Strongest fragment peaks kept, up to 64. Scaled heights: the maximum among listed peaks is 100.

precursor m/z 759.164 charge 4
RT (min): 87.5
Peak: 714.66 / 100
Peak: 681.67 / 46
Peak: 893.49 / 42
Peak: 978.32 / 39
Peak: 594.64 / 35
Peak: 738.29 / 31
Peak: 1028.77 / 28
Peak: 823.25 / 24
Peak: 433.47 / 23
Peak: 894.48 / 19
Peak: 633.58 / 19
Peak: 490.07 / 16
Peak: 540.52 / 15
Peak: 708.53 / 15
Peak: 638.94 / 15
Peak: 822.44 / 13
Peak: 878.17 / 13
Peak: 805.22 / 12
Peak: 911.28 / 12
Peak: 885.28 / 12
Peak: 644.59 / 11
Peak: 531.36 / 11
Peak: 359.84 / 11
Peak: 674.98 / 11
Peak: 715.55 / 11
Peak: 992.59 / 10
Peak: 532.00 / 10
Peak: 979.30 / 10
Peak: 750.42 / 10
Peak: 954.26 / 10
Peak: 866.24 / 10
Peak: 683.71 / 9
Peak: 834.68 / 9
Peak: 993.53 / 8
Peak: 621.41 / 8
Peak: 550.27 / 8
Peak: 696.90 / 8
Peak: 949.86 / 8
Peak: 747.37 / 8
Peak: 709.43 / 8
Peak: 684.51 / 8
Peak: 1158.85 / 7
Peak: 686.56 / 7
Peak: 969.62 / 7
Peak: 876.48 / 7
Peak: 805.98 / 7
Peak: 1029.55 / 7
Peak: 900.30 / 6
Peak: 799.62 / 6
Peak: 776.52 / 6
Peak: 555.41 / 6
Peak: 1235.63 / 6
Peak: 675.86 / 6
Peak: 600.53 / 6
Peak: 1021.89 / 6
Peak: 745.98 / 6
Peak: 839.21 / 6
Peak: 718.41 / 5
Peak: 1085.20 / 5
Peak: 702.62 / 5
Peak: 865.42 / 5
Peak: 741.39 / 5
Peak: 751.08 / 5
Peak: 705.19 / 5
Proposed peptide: (tmtpro)-HIYFITGETK(tmtpro)DQVANSAFVER [confident, 99%]
Modifications: a TMTpro tag on the N-terminus and a TMTpro tag on K10
Calculated mass: 3032.6217 Da
Intensity explained: 67%
Bond coverage: 18 of 20
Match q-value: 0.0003
Measured neutral mass: 3032.627 Da
Residues the ladder does not order: H1-I2, V19-E20
Peak identities:
Peak: 714.66 / 100 = b13 3+
Peak: 681.67 / 46 = b12 3+
Peak: 893.49 / 42 = y8
Peak: 978.32 / 39 = y15 2+
Peak: 594.64 / 35 = unknown
Peak: 738.29 / 31 = b14 3+
Peak: 1028.77 / 28 = y16 2+
Peak: 823.25 / 24 = unknown
Peak: 433.47 / 23 = b4 2+
Peak: 894.48 / 19 = y8 isotope
Peak: 633.58 / 19 = b8 2+ or y14 3+
Peak: 490.07 / 16 = b5 2+
Peak: 540.52 / 15 = b6 2+
Peak: 708.53 / 15 = y6
Peak: 638.94 / 15 = b11 3+
Peak: 822.44 / 13 = y7
Peak: 878.17 / 13 = b18 3+
Peak: 805.22 / 12 = unknown
Peak: 911.28 / 12 = unknown
Peak: 885.28 / 12 = y13 2+
Peak: 644.59 / 11 = unknown
Peak: 531.36 / 11 = unknown
Peak: 359.84 / 11 = b3 2+
Peak: 674.98 / 11 = unknown
Peak: 715.55 / 11 = unknown
Peak: 992.59 / 10 = y9
Peak: 532.00 / 10 = unknown
Peak: 979.30 / 10 = unknown
Peak: 750.42 / 10 = unknown
Peak: 954.26 / 10 = b20 3+
Peak: 866.24 / 10 = unknown
Peak: 683.71 / 9 = unknown
Peak: 834.68 / 9 = y12 2+
Peak: 993.53 / 8 = y9 isotope
Peak: 621.41 / 8 = y5
Peak: 550.27 / 8 = y4
Peak: 696.90 / 8 = unknown
Peak: 949.86 / 8 = y14 2+
Peak: 747.37 / 8 = unknown
Peak: 709.43 / 8 = y6 isotope
Peak: 684.51 / 8 = unknown
Peak: 1158.85 / 7 = y18 2+
Peak: 686.56 / 7 = unknown
Peak: 969.62 / 7 = unknown
Peak: 876.48 / 7 = unknown
Peak: 805.98 / 7 = unknown
Peak: 1029.55 / 7 = unknown
Peak: 900.30 / 6 = b10 2+
Peak: 799.62 / 6 = unknown
Peak: 776.52 / 6 = unknown
Peak: 555.41 / 6 = b2
Peak: 1235.63 / 6 = y11
Peak: 675.86 / 6 = unknown
Peak: 600.53 / 6 = unknown
Peak: 1021.89 / 6 = b12 2+
Peak: 745.98 / 6 = unknown
Peak: 839.21 / 6 = unknown
Peak: 718.41 / 5 = b3
Peak: 1085.20 / 5 = y17 2+
Peak: 702.62 / 5 = unknown
Peak: 865.42 / 5 = b4
Peak: 741.39 / 5 = unknown
Peak: 751.08 / 5 = unknown
Peak: 705.19 / 5 = unknown

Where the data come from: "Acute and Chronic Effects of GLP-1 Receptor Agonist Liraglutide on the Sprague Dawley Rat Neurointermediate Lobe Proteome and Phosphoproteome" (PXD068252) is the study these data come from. The biological source of the sample is Rattus norvegicus. Recorded for this sample: material: neurointermediate lobe of pituitary; strain: Sprague Dawley; fraction: 12. Enzymatic digestion was performed using trypsin. The fragmentation method was CID, and the measurements were made on Orbitrap Fusion Lumos. Fragments were measured at unit resolution, so match them within 0.5 m/z.